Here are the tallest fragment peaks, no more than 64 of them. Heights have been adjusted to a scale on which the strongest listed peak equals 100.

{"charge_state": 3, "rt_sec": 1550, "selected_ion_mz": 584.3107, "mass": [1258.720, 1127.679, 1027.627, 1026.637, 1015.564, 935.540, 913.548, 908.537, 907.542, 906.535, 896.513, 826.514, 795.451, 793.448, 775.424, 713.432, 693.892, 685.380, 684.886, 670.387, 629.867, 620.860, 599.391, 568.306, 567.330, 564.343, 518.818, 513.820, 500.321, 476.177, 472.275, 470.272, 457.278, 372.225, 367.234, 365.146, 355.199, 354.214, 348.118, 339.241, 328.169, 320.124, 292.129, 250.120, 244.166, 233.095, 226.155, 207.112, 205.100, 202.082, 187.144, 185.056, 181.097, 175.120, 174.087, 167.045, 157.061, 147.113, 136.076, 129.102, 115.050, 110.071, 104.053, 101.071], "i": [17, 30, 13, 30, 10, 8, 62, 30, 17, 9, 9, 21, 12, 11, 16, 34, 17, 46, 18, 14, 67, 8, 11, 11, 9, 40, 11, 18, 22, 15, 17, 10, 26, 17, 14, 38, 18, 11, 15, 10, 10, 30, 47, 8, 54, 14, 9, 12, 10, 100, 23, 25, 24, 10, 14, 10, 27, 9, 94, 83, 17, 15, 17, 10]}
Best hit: SNYQMTLSLNVKQPK (near certain, 99%)
Molecular formula: C76H127N21O24S
Theoretical neutral mass: 1749.9084 Da
Bond coverage: 13 of 14
Source protein: Uncharacterized protein (Amuc_0364, B2UMZ7)
Position in protein: 154-168
Precursor neutral mass: 1749.910 Da
Order taken from the database: S1-N2
Labelled peaks: imm(Q) (101.071); imm(M) (104.053); y_1-H2O (129.102); imm(Y) (136.076); y_1 (147.113); a_2 (174.087); b_2-NH3 (185.056); b_2 (202.082); MT-CO internal (205.100); y_2-H2O (226.155); MT internal (233.095); y_2 (244.166); YQ internal (292.129); b_3-NH3 (348.118); y_3-H2O (354.214); y_3-NH3 (355.199); b_3 (365.146); y_3 (372.225); y_8 2+ (457.278); NVKQ internal (470.272); b_4-NH3 (476.177); y_4 (500.321); y_9 2+ (513.820); y_10 2+ (564.343); y_5 (599.391); y_11-H2O 2+ (620.860); y_11 2+ (629.867); y_12-H2O 2+ (684.886); y_12-NH3 2+ (685.380); y_12 2+ (693.892); y_6 (713.432); y_13 2+ (775.424); y_7 (826.514); y_8-NH3 (896.513); y_8 (913.548); y_9 (1026.637); y_10 (1127.679); y_11 (1258.720)

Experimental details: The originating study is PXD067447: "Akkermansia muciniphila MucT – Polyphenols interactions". Sample from Akkermansia muciniphila ATCC BAA-835. The study examines how the gut bacterium Akkermansia muciniphila MucT adapts at the proteome level to dietary proanthocyanidins, with attention to iron acquisition and xenosiderophore uptake. Cultures were grown in basal medium with cranberry PACs, grape skin PACs, urolithin A or a vehicle control, in triplicate, and harvested after 12 and 21 hours. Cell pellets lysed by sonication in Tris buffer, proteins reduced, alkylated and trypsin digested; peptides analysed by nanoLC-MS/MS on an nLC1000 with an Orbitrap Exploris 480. Proteolysis: trypsin. Instrument: Orbitrap Exploris 480 (fragmentation by HCD).